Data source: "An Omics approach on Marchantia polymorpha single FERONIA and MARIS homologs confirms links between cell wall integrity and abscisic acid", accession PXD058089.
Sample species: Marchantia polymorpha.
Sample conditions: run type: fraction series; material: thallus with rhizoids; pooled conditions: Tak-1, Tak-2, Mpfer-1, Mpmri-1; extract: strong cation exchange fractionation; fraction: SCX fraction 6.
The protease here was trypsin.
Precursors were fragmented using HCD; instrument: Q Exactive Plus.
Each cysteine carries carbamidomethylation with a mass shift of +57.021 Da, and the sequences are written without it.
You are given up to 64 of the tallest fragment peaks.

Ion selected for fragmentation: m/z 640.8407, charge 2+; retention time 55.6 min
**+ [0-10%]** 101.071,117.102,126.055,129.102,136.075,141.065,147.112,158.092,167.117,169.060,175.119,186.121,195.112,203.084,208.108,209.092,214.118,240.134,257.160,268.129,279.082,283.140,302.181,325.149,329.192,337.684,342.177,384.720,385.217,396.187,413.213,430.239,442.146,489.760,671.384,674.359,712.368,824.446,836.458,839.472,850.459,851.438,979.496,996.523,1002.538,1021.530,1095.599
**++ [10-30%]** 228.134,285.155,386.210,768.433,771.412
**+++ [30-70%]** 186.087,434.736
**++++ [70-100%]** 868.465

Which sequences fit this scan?
ANVQPPPFTPGR [99%]

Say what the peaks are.
m/z 175.12: y1
m/z 329.19: y3
m/z 430.24: y4
m/z 674.36: y6
m/z 337.68: y6(2+)
m/z 771.41: y7
m/z 386.21: y7(2+)
m/z 868.47: y8
m/z 434.74: y8(2+)
m/z 996.52: y9
m/z 1095.60: y10
m/z 186.09: b2
m/z 285.16: b3
m/z 413.21: b4
m/z 851.44: b8
m/z 850.46: y8-H2O
m/z 979.50: y9-NH3
m/z 489.76: y9-H2O(2+)
m/z 169.06: b2-NH3
m/z 268.13: b3-NH3
m/z 396.19: b4-NH3
m/z 158.09: a2
m/z 257.16: a3
m/z 385.22: a4
m/z 167.12: internal PP-CO
m/z 195.11: internal PP
m/z 214.12: internal NV
m/z 228.13: internal VQ
m/z 342.18: internal NVQ
m/z 101.07: Q immonium

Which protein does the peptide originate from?
Uncharacterized protein (AXG93_2139s1300, A0A176WK84), residues 321 to 332 (not unique: other genes encoding it, 1).

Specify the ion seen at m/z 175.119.
m/z 175.119 is identified as y1, representing the last residue (R), charge 1+.